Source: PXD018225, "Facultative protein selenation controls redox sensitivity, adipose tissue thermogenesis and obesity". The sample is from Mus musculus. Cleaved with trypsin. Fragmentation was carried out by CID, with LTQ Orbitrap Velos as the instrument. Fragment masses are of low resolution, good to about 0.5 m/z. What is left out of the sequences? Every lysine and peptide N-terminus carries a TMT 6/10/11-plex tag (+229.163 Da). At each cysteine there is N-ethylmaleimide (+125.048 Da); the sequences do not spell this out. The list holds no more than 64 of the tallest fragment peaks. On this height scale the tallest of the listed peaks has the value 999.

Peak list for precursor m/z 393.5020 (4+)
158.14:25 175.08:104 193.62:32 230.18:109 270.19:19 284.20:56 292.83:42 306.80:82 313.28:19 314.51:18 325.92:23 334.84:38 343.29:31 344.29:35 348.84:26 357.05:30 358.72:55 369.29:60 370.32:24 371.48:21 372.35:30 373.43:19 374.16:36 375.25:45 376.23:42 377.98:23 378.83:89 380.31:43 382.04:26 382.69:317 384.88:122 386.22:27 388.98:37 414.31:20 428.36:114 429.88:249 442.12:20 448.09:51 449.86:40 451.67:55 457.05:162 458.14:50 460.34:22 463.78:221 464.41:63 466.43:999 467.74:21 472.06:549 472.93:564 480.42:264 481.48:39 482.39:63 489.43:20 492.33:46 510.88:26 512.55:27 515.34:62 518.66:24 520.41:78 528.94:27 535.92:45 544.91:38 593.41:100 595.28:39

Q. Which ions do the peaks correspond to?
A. y1 (175.08) | b3++ (306.80) | b1 (386.22) | b6++ (428.36) | y6++ (429.88) | b7++ (463.78) | b9+++ (466.43) | y7++ (480.42) | y9++ (593.41)

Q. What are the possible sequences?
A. RPETAAALKR (99%)

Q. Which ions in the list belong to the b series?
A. b1, b3, b6, b7 and b9.

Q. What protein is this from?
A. Small ribosomal subunit protein bS6m (Mrps6, P58064), residues 15 to 24 (other genes whose proteins hold it: 1).

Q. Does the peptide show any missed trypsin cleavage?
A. The number of missed sites is 1: after K9.